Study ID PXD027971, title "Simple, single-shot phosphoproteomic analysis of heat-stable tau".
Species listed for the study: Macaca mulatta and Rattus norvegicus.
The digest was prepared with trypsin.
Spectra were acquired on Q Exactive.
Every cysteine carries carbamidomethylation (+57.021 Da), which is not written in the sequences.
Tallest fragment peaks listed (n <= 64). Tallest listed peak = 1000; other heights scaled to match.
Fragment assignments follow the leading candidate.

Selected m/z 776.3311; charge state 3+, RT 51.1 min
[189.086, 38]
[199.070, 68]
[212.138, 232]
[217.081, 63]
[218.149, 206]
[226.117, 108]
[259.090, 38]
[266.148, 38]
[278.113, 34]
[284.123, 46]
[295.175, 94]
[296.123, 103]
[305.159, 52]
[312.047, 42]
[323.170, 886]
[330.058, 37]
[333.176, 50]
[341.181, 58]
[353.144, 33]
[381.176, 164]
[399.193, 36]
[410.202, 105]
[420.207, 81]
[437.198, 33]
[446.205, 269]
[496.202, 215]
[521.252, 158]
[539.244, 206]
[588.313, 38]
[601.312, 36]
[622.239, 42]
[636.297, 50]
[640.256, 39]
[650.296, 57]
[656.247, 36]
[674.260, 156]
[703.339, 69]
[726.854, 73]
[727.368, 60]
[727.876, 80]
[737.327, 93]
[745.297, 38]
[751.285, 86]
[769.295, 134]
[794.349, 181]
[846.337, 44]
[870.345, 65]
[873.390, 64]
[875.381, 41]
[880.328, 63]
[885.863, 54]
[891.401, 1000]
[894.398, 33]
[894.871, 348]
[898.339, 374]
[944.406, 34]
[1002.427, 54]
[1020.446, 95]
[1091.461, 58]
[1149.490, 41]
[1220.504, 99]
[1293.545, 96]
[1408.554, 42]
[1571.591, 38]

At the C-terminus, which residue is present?
Lysine, i.e. K.

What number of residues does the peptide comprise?
Number of residues: 23.

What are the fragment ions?
189.086 is a(2), 199.070 is b(2)-H2O, 217.081 is b(2), 218.149 is y(2), 226.117 is internal-PQ, 259.090 is internal-EE, 266.148 is internal-PPA, 284.123 is internal-PAD, 296.123 is b(3)-H2O, 323.170 is internal-PPQ, 333.176 is y(3), 381.176 is internal-PPAD, 410.202 is internal-SPPQ, 420.207 is y(4), 437.198 is y(9)-H2O++, 446.205 is y(9)++, 496.202 is internal-PPADD, 521.252 is y(5), 539.244 is b(5), 588.313 is internal-PPQPPA, 636.297 is b(6), 650.296 is y(6), 737.327 is y(7), 794.349 is y(8), 846.337 is y(17)++, 873.390 is y(9)-H2O, 885.863 is y(18)-H2O++, 891.401 is y(9), 894.871 is y(18)++, 1002.427 is y(10)-H2O, 1020.446 is y(10), 1091.461 is b(11), 1149.490 is y(11), 1293.545 is y(13), 1408.554 is y(14)

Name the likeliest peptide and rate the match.
  ESPPQPPADDGSEEPGSETSDAK (confidence 0.99)

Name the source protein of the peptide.
Microtubule-associated protein tau (Mapt, P19332, Rattus norvegicus), residues 34 to 56; number of other genes with the same peptide: 1.

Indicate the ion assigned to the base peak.
Ion y(9) is the peak at m/z 891.401: the last 9 residues (PGSETSDAK), charge 1+.

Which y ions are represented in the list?
y2, y3, y4, y5, y6, y7, y8, y9, y10, y11, y13, y14, y17 and y18.

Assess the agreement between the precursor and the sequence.
Calculated m/z: 776.3313; error: -0.3 ppm.